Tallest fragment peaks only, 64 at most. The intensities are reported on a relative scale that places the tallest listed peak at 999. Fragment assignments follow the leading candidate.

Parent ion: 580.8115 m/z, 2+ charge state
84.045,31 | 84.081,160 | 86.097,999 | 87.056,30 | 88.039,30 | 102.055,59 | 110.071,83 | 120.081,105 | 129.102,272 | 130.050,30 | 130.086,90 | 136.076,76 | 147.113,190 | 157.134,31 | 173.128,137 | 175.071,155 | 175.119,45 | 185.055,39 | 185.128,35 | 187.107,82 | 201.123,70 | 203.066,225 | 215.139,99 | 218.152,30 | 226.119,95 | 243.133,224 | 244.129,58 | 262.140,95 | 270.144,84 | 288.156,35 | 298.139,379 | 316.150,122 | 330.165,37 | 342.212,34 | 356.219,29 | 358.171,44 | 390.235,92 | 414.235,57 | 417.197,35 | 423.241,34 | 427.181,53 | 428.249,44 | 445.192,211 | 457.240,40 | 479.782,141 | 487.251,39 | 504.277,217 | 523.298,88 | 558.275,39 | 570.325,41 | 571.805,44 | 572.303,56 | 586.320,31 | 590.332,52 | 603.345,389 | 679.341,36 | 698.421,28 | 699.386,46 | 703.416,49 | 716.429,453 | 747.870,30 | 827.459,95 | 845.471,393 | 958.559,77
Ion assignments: [(147.113, "y1+ +K"), (262.140, "y2+ +D"), (390.235, "y3+ +K"), (504.277, "y4+ +N"), (603.345, "y5+ +V"), (716.429, "y6+ +I"), (845.471, "y7+ +E"), (423.241, "y7++"), (958.559, "y8+ +L"), (479.782, "y8++"), (523.298, "y9++ +S"), (203.066, "b2+ +DS"), (316.150, "b3+ +L"), (445.192, "b4+ +E"), (558.275, "b5+ +I"), (129.102, "y1-H2O+"), (130.086, "y1-NH3+"), (244.129, "y2-H2O+"), (487.251, "y4-NH3+"), (586.320, "y5-NH3+"), (698.421, "y6-H2O+"), (827.459, "y7-H2O+"), (414.235, "y7-H2O++"), (185.055, "b2-H2O+"), (298.139, "b3-H2O+"), (427.181, "b4-H2O+"), (88.039, "a1+"), (175.071, "a2+"), (288.156, "a3+"), (417.197, "a4+"), (571.805, "precursor-H2O++"), (572.303, "precursor-NH3++"), (173.128, "int SL-CO"), (201.123, "int SL"), (215.139, "int LE-CO"), (243.133, "int LE"), (330.165, "int SLE"), (342.212, "int VNK"), (356.219, "int LEI"), (358.171, "int NKD"), (457.240, "int VNKD"), (84.045, "imm. E-H2O"), (84.081, "imm. K-NH3"), (86.097, "imm. L/I"), (87.056, "imm. N"), (102.055, "imm. E")]
Proposed peptides:
- DSLEIVNKDK (prob. 0.99)
Modified residues: none
Bond coverage: 9 of 9
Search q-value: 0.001
Cleavage: one end was not made by the enzyme
Residues the ladder does not order: none

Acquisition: The sample material stems from Maribacter sp. MAR_2009_72. The protease here was trypsin. Peptides were fragmented with HCD and the spectra were recorded on Q Exactive HF.